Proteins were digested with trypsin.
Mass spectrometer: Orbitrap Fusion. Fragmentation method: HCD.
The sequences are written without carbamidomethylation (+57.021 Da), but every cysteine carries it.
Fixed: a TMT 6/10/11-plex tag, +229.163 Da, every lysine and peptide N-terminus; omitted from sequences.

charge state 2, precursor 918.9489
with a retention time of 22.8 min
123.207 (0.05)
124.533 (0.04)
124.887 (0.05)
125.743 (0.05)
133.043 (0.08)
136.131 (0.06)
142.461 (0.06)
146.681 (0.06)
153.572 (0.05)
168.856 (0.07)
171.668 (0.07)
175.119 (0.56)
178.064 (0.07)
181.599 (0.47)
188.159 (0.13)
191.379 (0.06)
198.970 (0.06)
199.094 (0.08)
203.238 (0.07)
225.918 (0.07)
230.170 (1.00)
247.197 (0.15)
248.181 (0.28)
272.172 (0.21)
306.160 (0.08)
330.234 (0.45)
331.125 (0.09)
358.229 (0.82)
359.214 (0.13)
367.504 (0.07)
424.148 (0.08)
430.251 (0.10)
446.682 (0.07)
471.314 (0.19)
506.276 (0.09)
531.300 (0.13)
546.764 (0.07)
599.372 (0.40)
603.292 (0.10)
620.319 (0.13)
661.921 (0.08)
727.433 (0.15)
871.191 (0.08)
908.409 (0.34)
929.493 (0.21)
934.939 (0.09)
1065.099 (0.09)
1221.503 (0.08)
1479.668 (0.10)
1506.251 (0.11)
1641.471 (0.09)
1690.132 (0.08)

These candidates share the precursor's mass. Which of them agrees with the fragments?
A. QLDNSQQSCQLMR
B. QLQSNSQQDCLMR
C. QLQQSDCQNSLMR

Option C, QLQQSDCQNSLMR.

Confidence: very strong
Fragment assignments: 230.170 [cleaved tag], 358.229 [b1], 175.119 [y1], 330.234 [a1], 599.372 [b3], 908.409 [y7], 929.493 [b6], 471.314 [b2], 727.433 [b4], 620.319 [y5], 1479.668 [y12], 603.292 [y5-NH3], 331.125 [int(QSD)], 506.276 [y4], 133.043 [immonium C(cam)], 1221.503 [y10-NH3], 306.160 [y2]